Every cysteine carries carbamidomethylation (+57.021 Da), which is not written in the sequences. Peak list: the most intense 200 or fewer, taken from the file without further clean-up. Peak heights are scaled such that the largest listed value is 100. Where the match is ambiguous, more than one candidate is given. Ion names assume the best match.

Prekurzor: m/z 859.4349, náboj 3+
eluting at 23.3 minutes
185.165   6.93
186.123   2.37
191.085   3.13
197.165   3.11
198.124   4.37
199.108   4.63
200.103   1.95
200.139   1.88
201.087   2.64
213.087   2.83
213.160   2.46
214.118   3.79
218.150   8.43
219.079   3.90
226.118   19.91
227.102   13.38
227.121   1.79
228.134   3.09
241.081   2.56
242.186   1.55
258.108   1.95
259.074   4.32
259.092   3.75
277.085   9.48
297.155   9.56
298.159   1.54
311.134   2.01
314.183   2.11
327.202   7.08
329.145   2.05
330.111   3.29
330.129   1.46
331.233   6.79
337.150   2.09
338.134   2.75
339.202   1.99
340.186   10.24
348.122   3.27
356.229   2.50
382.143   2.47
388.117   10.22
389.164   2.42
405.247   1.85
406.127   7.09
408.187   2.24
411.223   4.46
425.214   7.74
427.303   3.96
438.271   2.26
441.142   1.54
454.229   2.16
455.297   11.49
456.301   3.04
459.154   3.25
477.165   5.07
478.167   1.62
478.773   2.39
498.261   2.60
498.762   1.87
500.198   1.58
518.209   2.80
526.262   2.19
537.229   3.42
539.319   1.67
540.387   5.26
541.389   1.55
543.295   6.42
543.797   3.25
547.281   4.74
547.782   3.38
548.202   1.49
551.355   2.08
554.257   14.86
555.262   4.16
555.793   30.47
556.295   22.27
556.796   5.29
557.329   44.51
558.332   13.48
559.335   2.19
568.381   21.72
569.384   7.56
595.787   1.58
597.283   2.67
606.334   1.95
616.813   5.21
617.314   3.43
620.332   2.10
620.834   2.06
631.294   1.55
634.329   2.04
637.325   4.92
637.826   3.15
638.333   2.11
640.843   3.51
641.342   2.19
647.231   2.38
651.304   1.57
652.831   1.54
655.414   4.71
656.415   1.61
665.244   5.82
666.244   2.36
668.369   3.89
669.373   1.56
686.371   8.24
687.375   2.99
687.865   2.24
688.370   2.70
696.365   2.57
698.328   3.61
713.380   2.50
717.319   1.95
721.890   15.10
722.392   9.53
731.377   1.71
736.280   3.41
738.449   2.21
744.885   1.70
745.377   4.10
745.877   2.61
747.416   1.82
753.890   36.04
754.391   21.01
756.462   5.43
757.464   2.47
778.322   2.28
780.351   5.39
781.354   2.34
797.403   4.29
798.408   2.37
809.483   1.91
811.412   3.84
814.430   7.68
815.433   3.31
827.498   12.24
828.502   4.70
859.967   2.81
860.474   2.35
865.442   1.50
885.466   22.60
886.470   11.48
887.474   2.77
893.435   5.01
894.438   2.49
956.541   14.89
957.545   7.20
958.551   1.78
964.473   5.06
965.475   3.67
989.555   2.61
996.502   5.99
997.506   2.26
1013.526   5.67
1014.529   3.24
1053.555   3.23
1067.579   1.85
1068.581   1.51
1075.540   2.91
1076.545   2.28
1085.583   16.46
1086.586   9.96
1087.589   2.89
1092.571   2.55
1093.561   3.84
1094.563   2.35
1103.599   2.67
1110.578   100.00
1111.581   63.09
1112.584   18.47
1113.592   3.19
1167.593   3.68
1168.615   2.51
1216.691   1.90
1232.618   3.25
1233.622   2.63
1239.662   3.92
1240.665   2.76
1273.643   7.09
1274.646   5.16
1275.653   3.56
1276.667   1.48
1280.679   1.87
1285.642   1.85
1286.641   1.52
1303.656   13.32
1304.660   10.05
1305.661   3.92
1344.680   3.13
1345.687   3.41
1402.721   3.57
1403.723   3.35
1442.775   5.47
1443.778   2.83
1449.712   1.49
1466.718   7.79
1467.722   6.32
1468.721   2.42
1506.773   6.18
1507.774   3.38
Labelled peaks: 218.15 y2 +AK, 331.23 y3 +L, 557.33 y5 +PE, 686.37 y6 +E, 814.43 y7 +Q, 885.47 y8 +A, 1013.53 y9 +Q, 1110.58 y10 +P, 555.79 y10^2, 1273.64 y11 +Y, 637.33 y11^2, 1344.68 y12 +A, 242.19 b2 +KI, 356.23 b3 +N, 455.30 b4 +V, 568.38 b5 +I, 655.41 b6 +S, 756.46 b7 +T, 827.50 b8 +A, 956.54 b9 +E, 478.77 b9^2, 1085.58 b10 +E, 543.30 b10^2, 1232.62 b11 +M(ox), 616.81 b11^2, 1303.66 b12 +A, 1466.72 b13 +Y, 200.14 y2-H2O, 539.32 y5-H2O, 797.40 y7-NH3, 996.50 y9-NH3, 498.26 y9-H2O^2, 1092.57 y10-H2O, 1093.56 y10-NH3, 547.28 y10-NH3^2, 339.20 b3-NH3, 438.27 b4-NH3, 551.36 b5-NH3, 738.45 b7-H2O, 809.48 b8-H2O, 405.25 b8-H2O^2, 1067.58 b10-H2O, 1168.62 b11-CH4SO, 1239.66 b12-CH4SO, 1285.64 b12-H2O, 1402.72 b13-CH4SO, 427.30 a4, 540.39 a5, 1275.65 a12, 185.17 internal VI-CO, 186.12 internal NV-CO, 191.09 internal M(ox)A-CO, 198.12 internal PQ-CO, 199.11 internal EP-CO, 200.10 internal QA, 201.09 internal AE, 213.16 internal VI, 214.12 internal NV, 219.08 internal M(ox)A, 226.12 internal PQ, 227.10 internal EP, 228.13 internal IN, 241.08 internal EE-H2O, 258.11 internal QE, 259.07 internal EM(ox)-H2O, 259.09 internal EE, 277.09 internal EM(ox), 297.16 internal PQA, 311.13 internal AQE-H2O, 327.20 internal INV, 329.15 internal AQE, 330.11 internal EM(ox)A-H2O, 330.13 internal AEE, 340.19 internal PEL, 348.12 internal EM(ox)A, 382.14 internal M(ox)AY, 388.12 internal EEM(ox)-H2O, 389.16 internal STAE, 406.13 internal EEM(ox), 411.22 internal PELA, 425.21 internal PQAQ, 477.17 internal AEEM(ox), 554.26 internal PQAQE, 227.12 internal PQ iso1, 298.16 internal PQA iso1, 456.30 b4 iso1, 478.17 internal AEEM(ox) iso1, 498.76 y9-H2O^2 iso1, 541.39 a5 iso1, 543.80 b10^2 iso1, 547.78 y10-NH3^2 iso1, 555.26 internal PQAQE iso1, 556.30 y10^2 iso1, 556.80 y10^2 iso2, 558.33 y5 iso1, 559.34 y5 iso2, 569.38 b5 iso1, 617.31 b11^2 iso1, 637.83 y11^2 iso1, 638.33 y11^2 iso2, 656.42 b6 iso1, 687.38 y6 iso1, 757.46 b7 iso1, 798.41 y7-NH3 iso1, 815.43 y7 iso1, 828.50 b8 iso1, 886.47 y8 iso1, 887.47 y8 iso2, 957.55 b9 iso1, 958.55 b9 iso2, 997.51 y9-NH3 iso1, 1014.53 y9 iso1, 1068.58 b10-H2O iso1, 1086.59 b10 iso1, 1087.59 b10 iso2, 1094.56 y10-NH3 iso1, 1111.58 y10 iso1, 1112.58 y10 iso2, 1113.59 y10 iso3, 1233.62 b11 iso1, 1240.67 b12-CH4SO iso1, 1274.65 y11 iso1, 1276.67 a12 iso1, 1286.64 b12-H2O iso1, 1304.66 b12 iso1, 1305.66 b12 iso2, 1345.69 y12 iso1, 1403.72 b13-CH4SO iso1, 1467.72 b13 iso1, 1468.72 b13 iso2
What it could be:
1) KINVISTAEEM(ox)AYPQAQEPELAK, probability 0.99
PTMs: oxidation on M11
Mass error: -0.4 ppm
Matched intensity: 78%
Bond coverage: 19 of 22
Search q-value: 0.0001
Protein match: 2,4-diaminopentanoate:NAD(P)+ oxidoreductase (SAMN05660923_00499, A0A1H2SQ70)
Species: Tepidimicrobium xylanilyticum
Residues the ladder does not order: K1-I2, P19-E20, A22-K23

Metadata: Conditions of this sample: organism: SEM1b microbial consortium (Ruminiclostridium thermocellum, Coprothermobacter proteolyticus, Methanothermobacter thermautotrophicus and others); material: cells from culture; medium: spruce cellulose medium; time: 13 h. Proteins were cut into peptides with trypsin. Run on Q Exactive, fragmented with HCD.